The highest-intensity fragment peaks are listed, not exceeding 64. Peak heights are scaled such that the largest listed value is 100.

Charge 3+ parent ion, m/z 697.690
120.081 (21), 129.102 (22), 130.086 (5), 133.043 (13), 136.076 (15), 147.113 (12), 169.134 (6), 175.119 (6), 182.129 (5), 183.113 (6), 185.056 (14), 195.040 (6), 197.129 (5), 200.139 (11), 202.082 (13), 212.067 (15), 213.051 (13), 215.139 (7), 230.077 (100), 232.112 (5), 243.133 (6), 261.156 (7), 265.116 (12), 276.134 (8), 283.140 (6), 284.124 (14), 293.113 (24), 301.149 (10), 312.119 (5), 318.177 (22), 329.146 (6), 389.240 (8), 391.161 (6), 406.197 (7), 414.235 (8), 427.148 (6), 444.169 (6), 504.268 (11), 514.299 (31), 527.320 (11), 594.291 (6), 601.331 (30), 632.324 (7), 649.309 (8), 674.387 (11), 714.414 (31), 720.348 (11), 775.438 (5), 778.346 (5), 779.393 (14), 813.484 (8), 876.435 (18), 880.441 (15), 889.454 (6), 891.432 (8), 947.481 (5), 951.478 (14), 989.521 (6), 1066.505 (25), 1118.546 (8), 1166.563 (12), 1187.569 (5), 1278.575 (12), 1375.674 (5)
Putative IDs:
#1 KGDILFTGDGNC[Carbamidomethyl]VISPVGNK (prob. 99%)
Formula: C90H147N25O30S; Theoretical neutral mass: 2090.0466 Da; Explained intensity: 50%; Bonds covered: 14 of 19; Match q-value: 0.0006; Precursor neutral mass: 2090.048 Da; Order not shown by the fragments: K1-D3, G8-D9, G10-N11, P16-V17
Explained peaks:
immonium F: 120.081
y1-H2O: 129.102
y1-NH3: 130.086
immonium C(cam): 133.043
y1: 147.113
int. GDG: 230.077
y2: 261.156
b3-H2O: 283.140
b3-NH3: 284.124
b3: 301.149
y3: 318.177
b4: 414.235
y5: 514.299
b5: 527.320
y6: 601.331
b6: 674.387
y7: 714.414
b7: 775.438
y8: 813.484
b9: 947.481
b11: 1118.546
b12: 1278.575

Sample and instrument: The study's record names Spodoptera frugiperda and Trichoplusia ni. The sample: strain: Sf21; material: cells; extract: tryptic peptides, high pH reversed-phase prefractionated; method: MaxQuant Andromeda peak list, HCD FTMS. The digest was prepared with trypsin. These are deconvoluted peaks, so an ion of higher charge, the precursor included, can appear at its 1+ m/z.